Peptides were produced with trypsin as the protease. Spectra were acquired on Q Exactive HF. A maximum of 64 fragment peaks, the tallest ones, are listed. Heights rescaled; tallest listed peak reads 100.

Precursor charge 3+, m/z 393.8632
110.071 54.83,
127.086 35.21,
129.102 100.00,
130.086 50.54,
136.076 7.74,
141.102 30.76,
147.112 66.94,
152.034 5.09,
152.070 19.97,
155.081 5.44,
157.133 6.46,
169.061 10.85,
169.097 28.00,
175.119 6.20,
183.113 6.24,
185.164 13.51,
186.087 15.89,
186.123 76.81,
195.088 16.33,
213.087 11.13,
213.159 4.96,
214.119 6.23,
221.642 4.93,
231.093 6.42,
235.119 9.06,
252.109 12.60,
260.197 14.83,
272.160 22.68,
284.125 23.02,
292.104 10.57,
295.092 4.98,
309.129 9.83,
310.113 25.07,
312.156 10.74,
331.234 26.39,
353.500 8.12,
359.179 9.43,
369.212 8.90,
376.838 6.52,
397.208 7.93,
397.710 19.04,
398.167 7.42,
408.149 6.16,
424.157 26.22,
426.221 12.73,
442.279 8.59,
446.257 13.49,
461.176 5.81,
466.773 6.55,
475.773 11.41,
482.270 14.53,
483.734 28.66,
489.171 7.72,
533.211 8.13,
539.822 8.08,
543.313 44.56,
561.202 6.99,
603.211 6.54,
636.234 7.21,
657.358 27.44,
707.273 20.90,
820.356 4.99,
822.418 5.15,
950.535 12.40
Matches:
1) NVDGHNPDAIK 99%
Chemical formula: C49H78N16O18
Mass error: -0.2 ppm
Share of listed intensity explained: 63%
Neutral mass: 1178.568 Da
Interpreted peaks: 147.112: y_1 | 260.197: y_2 | 331.234: y_3 | 446.257: y_4 | 543.313: y_5 | 272.160: y_5²⁺ | 657.358: y_6 | 397.710: y_7²⁺ | 426.221: y_8²⁺ | 483.734: y_9²⁺ | 214.119: b_2 | 129.102: y_1-H2O | 130.086: y_1-NH3 | 186.123: a_2 | 195.088: int GH | 213.087: int PD | 252.109: int HN | 284.125: int PDA | 309.129: int GHN | 310.113: int DGH | 397.208: int PDAI | 398.167: int NPDA | 424.157: int DGHN | 110.071: Imm-H